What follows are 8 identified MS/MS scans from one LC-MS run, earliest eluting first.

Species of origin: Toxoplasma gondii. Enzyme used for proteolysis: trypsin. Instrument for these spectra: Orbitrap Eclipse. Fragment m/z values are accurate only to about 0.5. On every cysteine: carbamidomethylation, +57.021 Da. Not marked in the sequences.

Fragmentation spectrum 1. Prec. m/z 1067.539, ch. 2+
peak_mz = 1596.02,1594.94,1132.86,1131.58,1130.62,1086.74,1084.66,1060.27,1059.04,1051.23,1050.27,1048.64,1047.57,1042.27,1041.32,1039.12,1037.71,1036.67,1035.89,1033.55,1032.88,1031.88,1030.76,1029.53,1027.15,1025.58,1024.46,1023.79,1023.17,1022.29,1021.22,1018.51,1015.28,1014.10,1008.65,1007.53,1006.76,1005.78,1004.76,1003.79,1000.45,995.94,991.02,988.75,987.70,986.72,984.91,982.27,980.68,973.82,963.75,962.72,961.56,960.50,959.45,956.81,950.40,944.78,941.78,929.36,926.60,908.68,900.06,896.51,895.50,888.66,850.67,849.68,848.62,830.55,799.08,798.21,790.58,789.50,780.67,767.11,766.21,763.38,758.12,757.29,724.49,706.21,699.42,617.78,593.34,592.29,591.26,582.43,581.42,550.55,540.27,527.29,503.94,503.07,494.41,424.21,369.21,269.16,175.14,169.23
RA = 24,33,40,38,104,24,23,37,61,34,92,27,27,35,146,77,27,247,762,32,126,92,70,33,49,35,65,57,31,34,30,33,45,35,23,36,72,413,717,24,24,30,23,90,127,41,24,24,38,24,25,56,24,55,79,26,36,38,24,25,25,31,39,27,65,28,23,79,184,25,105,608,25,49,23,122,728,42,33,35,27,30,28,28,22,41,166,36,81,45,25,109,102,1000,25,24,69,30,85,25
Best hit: GNPVGDPSSM(ox)GDPGIRPPVLR
Reliability: 0.99
Ions assigned: 175.14 (y1) | 269.16 (b3) | 540.27 (b6) | 581.42 (y5) | 582.43 (y5 M+1) | 724.49 (b8) | 798.21 (y15(2+)) | 986.72 (y9-H2O) | 987.70 (y9-NH3) | 988.75 (y9-NH3 M+1) | 1004.76 (y9) | 1005.78 (y9 M+1) | 1130.62 (b12) | 1131.58 (b12 M+1) | 1594.94 (y15) | 1596.02 (y15 M+1)

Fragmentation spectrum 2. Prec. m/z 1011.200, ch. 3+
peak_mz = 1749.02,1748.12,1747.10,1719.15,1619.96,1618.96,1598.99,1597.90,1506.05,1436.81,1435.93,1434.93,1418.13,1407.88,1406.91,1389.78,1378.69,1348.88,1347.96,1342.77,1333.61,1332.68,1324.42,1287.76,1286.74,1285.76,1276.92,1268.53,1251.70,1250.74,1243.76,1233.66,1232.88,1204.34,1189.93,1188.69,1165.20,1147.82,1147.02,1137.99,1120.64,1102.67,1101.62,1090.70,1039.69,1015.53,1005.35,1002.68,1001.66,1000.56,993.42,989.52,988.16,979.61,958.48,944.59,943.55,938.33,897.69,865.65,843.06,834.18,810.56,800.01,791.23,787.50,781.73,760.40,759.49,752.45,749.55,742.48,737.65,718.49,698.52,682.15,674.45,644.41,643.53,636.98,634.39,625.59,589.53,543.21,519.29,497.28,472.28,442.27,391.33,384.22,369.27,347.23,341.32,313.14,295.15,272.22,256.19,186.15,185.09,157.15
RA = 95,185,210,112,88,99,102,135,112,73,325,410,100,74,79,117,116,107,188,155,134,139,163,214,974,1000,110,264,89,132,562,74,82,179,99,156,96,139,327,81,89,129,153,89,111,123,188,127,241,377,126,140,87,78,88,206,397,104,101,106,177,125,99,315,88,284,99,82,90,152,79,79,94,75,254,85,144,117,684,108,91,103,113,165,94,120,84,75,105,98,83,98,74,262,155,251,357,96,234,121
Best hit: IAALQQDIRPAVASPSQPSTGPSSETAVPR
Reliability: 0.99
Ions assigned: 157.15 (a2 or y1-H2O) | 185.09 (b2) | 256.19 (b3) | 272.22 (y2) | 341.32 (a4) | 369.27 (b4) | 442.27 (y4) | 497.28 (b5) | 543.21 (y5) | 589.53 (b11(2+)) | 625.59 (b6) | 643.53 (y13(2+)) | 674.45 (b13(2+)) | 759.49 (y7) | 843.06 (y17(2+)) | 943.55 (y9) | 944.59 (y9 M+1) | 1000.56 (y10) | 1001.66 (y10 M+1) | 1005.35 (precursor-H2O(3+)) | 1101.62 (y11) | 1102.67 (y11 M+1) | 1147.02 (y23(2+)) | 1188.69 (y12) | 1204.34 (y24(2+)) | 1268.53 (y25(2+) or y13-NH3) | 1276.92 (b12) | 1285.76 (y13) | 1286.74 (y13 M+1) | 1347.96 (b13) | 1348.88 (b13 M+1) | 1406.91 (a14) | 1434.93 (b14) | 1435.93 (b14 M+1) | 1597.90 (y16) | 1598.99 (y16 M+1) | 1618.96 (b16) | 1619.96 (b16 M+1) | 1747.10 (b17) | 1748.12 (b17 M+1)

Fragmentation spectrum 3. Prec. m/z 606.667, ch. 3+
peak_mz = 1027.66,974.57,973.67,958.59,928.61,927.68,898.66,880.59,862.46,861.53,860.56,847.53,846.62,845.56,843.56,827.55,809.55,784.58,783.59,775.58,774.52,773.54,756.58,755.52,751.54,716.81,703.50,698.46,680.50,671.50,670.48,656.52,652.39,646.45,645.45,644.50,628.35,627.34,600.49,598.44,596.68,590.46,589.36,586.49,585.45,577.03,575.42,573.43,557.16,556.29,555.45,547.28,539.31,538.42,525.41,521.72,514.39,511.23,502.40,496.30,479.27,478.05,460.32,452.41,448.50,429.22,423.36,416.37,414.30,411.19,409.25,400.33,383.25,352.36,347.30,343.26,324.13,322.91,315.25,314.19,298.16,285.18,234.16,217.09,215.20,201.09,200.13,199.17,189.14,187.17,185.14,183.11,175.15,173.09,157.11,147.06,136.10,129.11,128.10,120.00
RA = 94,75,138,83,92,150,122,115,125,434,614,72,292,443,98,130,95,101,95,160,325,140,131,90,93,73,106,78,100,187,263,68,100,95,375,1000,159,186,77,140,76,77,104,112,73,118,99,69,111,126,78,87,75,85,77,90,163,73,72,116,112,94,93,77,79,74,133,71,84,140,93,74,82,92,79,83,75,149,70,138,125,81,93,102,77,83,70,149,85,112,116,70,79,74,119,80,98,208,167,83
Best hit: AKESSLSAALSEPSLLSK
Reliability: 0.99
Ions assigned: 147.06 (y1) | 183.11 (b2-NH3) | 234.16 (y2) | 322.91 (y6(2+)) | 347.30 (y3) | 352.36 (b7(2+)) | 416.37 (b4) | 423.36 (b9(2+)) | 460.32 (y4) | 598.44 (b6-H2O) | 644.50 (y6) | 645.45 (y6 M+1) | 703.50 (b7) | 755.52 (y7-H2O) | 773.54 (y7) | 774.52 (b8) | 775.58 (b8 M+1) | 827.55 (b9-H2O or b17-H2O(2+)) | 843.56 (y8-NH3) | 845.56 (b9) | 846.62 (b9 M+1) | 860.56 (y8) | 861.53 (y8 M+1) | 958.59 (b10) | 973.67 (y9) | 974.57 (y9 M+1) | 1027.66 (b11-H2O or y10-NH3)

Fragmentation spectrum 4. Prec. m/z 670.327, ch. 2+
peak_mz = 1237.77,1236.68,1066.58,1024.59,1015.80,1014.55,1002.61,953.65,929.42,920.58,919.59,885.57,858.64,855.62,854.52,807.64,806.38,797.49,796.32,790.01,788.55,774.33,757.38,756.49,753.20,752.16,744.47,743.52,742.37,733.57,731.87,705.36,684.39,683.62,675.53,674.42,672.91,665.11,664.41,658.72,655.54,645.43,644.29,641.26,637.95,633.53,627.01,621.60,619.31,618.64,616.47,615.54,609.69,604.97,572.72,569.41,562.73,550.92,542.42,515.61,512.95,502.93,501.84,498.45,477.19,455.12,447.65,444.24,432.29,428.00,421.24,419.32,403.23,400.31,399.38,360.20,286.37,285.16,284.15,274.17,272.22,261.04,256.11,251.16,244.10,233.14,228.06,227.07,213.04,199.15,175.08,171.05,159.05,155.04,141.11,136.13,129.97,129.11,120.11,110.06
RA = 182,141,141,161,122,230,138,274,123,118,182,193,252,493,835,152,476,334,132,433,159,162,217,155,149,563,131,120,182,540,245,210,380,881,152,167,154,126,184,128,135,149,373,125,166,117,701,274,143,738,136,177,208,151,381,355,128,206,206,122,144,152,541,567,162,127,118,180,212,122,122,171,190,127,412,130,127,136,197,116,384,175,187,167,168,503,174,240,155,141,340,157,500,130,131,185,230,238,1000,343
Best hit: WSFLTNM(ox)ATPR
Reliability: 0.90
Ions assigned: 120.11 (imm. F) | 175.08 (y1) | 256.11 (b2-H2O) | 272.22 (y2) | 274.17 (b2) | 403.23 (b3-H2O) | 421.24 (b3) | 444.24 (y4) | 705.36 (y6) | 806.38 (y7) | 919.59 (y8) | 920.58 (y8 M+1) | 1066.58 (y9)

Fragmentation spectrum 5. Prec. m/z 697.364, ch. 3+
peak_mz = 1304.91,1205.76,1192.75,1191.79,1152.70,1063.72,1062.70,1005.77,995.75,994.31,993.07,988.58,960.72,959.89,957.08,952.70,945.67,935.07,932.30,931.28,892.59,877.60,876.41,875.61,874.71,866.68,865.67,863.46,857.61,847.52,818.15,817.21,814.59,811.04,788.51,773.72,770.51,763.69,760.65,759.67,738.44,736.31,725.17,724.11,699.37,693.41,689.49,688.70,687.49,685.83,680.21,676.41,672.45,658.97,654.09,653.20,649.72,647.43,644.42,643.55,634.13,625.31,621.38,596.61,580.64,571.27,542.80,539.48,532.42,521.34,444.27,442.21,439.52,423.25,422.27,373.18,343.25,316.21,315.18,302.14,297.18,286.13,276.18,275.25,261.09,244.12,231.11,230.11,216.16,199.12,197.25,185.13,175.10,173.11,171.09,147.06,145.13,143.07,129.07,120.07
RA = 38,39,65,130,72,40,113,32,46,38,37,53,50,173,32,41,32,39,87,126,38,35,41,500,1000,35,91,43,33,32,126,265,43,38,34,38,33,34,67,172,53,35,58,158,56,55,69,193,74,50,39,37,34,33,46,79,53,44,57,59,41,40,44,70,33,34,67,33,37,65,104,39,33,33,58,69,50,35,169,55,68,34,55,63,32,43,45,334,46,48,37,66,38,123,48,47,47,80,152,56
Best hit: DGGIDDAAAIEGKNLEVFKK
Reliability: 0.99
Ions assigned: 120.07 (imm. F) | 129.07 (y1-H2O) | 145.13 (a2) | 147.06 (y1) | 173.11 (b2) | 230.11 (b3) | 275.25 (y2) | 315.18 (a4) | 343.25 (b4) | 422.27 (y3) | 521.34 (y4) | 688.70 (y12(2+)) | 724.11 (y13(2+)) | 759.67 (y14(2+)) | 817.21 (y15(2+)) | 865.67 (y16-H2O(2+)) | 874.71 (y16(2+)) | 931.28 (y17(2+)) | 959.89 (y18(2+)) | 1005.77 (y8) | 1062.70 (y9) | 1063.72 (y9 M+1) | 1191.79 (y10) | 1192.75 (y10 M+1) | 1304.91 (y11)

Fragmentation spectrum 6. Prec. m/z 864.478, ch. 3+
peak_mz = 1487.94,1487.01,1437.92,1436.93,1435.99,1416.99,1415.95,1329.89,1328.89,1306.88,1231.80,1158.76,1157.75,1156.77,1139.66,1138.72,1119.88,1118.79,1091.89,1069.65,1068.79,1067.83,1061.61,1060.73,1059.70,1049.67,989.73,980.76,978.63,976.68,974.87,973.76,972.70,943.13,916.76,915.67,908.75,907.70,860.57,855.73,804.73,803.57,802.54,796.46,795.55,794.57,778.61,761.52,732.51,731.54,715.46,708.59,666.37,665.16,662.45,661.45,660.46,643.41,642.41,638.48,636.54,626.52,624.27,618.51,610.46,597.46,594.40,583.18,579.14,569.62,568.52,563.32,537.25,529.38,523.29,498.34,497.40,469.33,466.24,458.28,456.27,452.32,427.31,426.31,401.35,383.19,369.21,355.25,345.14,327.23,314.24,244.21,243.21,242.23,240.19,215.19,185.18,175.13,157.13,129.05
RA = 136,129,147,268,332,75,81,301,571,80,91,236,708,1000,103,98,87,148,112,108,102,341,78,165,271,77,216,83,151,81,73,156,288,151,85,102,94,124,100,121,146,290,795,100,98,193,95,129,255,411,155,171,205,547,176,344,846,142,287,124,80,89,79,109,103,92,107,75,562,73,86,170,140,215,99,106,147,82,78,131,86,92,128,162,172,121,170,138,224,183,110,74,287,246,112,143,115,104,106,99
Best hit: SEQLALKPLSPAAEPSGLAAPAAFVR
Reliability: 0.99
Ions assigned: 175.13 (y1) | 327.23 (b3-H2O) | 458.28 (b4) | 529.38 (b5) | 563.32 (y5) | 579.14 (y12(2+)) | 583.18 (b11(2+)) | 618.51 (b12(2+)) | 642.41 (b6) | 660.46 (y6) | 661.45 (y6 M+1) | 731.54 (y7) | 732.51 (y7 M+1) | 802.54 (y8) | 803.57 (y8 M+1) | 915.67 (y9) | 972.70 (y10) | 973.76 (y10 M+1) | 980.76 (b9) | 1049.67 (b10-H2O) | 1059.70 (y11) | 1060.73 (y11 M+1) | 1067.83 (y22(2+)) | 1138.72 (y12-H2O) | 1156.77 (y12) | 1157.75 (y12 M+1) | 1306.88 (b13) | 1435.99 (b14) | 1436.93 (b14 M+1)

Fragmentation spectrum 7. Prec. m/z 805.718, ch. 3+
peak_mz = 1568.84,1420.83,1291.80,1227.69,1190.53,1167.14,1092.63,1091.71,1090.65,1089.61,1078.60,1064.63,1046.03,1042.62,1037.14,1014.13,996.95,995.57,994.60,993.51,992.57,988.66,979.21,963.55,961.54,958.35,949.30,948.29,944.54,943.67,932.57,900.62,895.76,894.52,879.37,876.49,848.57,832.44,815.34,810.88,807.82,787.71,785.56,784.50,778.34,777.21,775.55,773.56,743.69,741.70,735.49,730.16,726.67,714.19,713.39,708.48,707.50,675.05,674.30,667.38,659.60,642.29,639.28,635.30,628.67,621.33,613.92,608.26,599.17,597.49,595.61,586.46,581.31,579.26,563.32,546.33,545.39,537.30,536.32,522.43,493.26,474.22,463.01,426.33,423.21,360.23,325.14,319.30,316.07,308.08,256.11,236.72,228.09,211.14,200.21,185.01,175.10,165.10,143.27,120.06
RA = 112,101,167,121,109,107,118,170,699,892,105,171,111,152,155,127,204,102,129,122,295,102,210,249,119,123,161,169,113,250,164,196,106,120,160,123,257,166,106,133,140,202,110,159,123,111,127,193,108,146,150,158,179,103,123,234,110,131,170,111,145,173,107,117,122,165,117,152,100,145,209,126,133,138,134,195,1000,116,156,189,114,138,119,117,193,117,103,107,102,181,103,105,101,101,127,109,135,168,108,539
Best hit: FCDVVNIFETTPPTWDSMKK
Reliability: 0.99
Ions assigned: 120.06 (imm. F) | 308.08 (b2) | 423.21 (b3) | 493.26 (y4) | 522.43 (b4) | 545.39 (y9(2+)) | 608.26 (y5) | 621.33 (b5) | 735.49 (b6) | 784.50 (y13(2+)) | 848.57 (b7) | 992.57 (y8) | 993.51 (y8 M+1) | 1089.61 (y9) | 1090.65 (y9 M+1) | 1190.53 (y10) | 1291.80 (y11) | 1420.83 (y12)

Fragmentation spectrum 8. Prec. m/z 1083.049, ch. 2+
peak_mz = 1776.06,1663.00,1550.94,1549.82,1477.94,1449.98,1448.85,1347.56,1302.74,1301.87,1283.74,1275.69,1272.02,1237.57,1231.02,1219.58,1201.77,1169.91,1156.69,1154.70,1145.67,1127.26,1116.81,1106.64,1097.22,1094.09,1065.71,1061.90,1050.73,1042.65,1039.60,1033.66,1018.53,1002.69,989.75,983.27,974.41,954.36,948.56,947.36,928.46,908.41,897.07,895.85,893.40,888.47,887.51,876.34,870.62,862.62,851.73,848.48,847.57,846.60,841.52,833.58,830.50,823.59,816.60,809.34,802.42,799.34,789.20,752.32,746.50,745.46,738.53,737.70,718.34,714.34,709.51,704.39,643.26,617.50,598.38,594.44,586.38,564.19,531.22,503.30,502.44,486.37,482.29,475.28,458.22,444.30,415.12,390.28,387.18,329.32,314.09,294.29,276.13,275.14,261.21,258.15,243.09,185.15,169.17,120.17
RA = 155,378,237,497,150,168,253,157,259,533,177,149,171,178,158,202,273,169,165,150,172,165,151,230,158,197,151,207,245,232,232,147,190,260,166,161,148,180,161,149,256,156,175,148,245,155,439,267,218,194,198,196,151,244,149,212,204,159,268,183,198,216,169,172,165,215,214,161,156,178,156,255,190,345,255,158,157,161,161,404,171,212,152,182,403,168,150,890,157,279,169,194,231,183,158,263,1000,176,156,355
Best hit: NQFILTFGELDAAQDNIQK
Reliability: 0.99
Ions assigned: 120.17 (imm. F) | 243.09 (b2) | 275.14 (y2) | 390.28 (b3) | 486.37 (b4-NH3) | 502.44 (y4) | 503.30 (b4) | 598.38 (b5-H2O) | 617.50 (y5) | 745.46 (y6) | 816.60 (y7) | 846.60 (b7-H2O) | 870.62 (y8-NH3) | 887.51 (y8) | 888.47 (y8 M+1) | 1002.69 (y9) | 1033.66 (b9-NH3) | 1050.73 (b9) | 1145.67 (b10-H2O) | 1283.74 (y12-H2O) | 1301.87 (y12) | 1302.74 (y12 M+1) | 1448.85 (y13) | 1449.98 (y13 M+1) | 1549.82 (y14) | 1550.94 (y14 M+1) | 1663.00 (y15) | 1776.06 (y16)